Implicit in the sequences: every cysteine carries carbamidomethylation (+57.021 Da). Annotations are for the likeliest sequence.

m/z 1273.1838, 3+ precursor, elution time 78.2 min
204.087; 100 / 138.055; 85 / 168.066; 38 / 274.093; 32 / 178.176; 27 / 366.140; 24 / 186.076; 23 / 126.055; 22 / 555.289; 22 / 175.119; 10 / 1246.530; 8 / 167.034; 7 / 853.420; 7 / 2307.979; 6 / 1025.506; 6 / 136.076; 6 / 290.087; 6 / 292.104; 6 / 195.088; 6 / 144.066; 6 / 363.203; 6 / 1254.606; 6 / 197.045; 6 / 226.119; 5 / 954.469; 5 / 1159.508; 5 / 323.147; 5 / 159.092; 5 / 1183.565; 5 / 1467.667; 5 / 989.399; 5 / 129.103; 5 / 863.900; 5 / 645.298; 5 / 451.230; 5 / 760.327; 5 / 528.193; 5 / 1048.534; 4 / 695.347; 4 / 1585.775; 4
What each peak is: no ion series assigned
Candidate peptides: not identified
Measured neutral mass: 3816.530 Da

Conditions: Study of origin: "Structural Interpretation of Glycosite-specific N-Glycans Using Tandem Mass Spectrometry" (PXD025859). The sample: organism: Mus musculus; material: brain; treatment: hexosaminidase. Protease used: trypsin. Fragment spectra were generated by HCD and measured on Orbitrap Fusion Lumos.